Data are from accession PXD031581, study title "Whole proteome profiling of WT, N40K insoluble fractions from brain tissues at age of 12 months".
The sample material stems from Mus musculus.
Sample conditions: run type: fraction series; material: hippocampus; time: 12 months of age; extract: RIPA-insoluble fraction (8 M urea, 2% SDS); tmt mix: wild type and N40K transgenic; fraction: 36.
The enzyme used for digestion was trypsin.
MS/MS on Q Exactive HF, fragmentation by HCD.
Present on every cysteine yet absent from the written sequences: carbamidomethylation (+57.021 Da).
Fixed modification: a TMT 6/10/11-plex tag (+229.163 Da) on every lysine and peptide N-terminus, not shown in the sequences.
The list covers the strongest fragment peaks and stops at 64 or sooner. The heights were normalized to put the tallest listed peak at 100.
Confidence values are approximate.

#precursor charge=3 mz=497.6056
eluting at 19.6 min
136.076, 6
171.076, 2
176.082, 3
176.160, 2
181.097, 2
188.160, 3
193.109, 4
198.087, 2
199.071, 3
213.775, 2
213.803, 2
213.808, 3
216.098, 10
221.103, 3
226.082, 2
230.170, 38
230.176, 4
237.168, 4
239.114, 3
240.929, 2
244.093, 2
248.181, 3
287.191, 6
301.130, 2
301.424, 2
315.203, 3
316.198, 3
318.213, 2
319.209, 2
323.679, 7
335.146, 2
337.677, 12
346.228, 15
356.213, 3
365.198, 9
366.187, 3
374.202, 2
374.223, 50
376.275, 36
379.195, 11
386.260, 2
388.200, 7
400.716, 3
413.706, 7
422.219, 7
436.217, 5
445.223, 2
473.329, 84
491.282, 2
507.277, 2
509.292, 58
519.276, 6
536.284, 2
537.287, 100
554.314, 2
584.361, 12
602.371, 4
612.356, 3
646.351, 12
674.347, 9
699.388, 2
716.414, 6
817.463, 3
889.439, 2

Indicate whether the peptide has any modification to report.
No modifications to list.

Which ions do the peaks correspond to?
376.275 y1 +K; 473.329 y2 +P; 237.168 y2++; 602.371 y3 +E; 716.414 y4 +N; 817.463 y5 +T; 287.191 b1 +G; 374.223 b2 +S; 537.287 b3 +Y; 674.347 b4 +H; 337.677 b4++; 388.200 b5++ +T; 889.439 b6 +N; 445.223 b6++; 584.361 y3-H2O; 699.388 y4-NH3; 356.213 b2-H2O; 519.276 b3-H2O; 379.195 b5-H2O++; 436.217 b6-H2O++; 346.228 a2; 509.292 a3; 646.351 a4; 198.087 internal TN-H2O; 216.098 internal TN; 221.103 internal HT-H2O; 226.082 internal NE-H2O; 239.114 internal HT; 244.093 internal NE; 301.130 internal YH; 136.076 immonium Y; 230.170 cleaved tag

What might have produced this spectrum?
{"GSYHTNEPK": "very high"}

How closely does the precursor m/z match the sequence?
The calculated m/z equals 497.6050; accordingly, the error equals +1.3 ppm.

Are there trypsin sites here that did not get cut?
It has none.

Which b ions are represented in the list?
b1, b2, b3, b4, b5 and b6.

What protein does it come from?
Contactin-associated protein 1 (Cntnap1, O54991), residues 1314 to 1322.